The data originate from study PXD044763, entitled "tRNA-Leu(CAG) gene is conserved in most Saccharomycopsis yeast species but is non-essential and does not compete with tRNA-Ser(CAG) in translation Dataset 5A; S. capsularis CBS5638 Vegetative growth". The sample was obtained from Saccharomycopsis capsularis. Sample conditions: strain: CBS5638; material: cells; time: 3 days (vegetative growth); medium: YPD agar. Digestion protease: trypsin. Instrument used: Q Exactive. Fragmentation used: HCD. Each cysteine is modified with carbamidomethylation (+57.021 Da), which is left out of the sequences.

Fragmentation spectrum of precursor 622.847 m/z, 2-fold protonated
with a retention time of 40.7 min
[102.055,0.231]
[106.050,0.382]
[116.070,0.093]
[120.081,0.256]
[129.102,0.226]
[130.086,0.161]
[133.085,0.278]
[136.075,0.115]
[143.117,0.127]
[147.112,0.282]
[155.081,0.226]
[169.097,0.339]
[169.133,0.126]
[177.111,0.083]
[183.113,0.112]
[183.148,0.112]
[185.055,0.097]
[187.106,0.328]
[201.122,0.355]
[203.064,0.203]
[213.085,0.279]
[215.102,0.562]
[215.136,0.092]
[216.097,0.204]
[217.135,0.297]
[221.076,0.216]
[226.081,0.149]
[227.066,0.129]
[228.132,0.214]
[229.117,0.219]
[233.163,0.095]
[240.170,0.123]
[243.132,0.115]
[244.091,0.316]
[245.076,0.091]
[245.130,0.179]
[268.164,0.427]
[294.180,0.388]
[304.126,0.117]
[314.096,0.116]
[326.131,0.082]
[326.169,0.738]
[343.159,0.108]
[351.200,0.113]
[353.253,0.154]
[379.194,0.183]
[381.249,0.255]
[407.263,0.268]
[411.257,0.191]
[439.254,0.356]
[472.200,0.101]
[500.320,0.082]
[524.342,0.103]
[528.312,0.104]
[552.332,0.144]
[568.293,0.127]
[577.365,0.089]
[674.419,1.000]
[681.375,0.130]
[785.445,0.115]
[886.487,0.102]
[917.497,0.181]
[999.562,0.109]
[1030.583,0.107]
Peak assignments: 147.11 = y(1); 294.18 = y(2); 407.26 = y(3); 577.37 = y(5); 674.42 = y(6); 917.50 = y(8); 1030.58 = y(9); 215.10 = b(2); 129.10 = y(1)-H2O; 130.09 = y(1)-NH3; 785.45 = y(7)-H2O; 187.11 = a(2); 268.16 = int. PGI; 343.16 = int. DLN; 381.25 = int. PGIL; 472.20 = int. DLNE; 528.31 = int. PGILF; 102.06 = immonium E; 120.08 = immonium F
Peptide candidates:
#1 VDLNEPGILFK - very high, 99%
Formula: C58H93N13O17; Theoretical neutral mass: 1243.6812 Da; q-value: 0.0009; Protein match: Ubiquitin carboxyl-terminal hydrolase (DASC09_002080, A0AAV5QDI7); Termini: one end was not made by the enzyme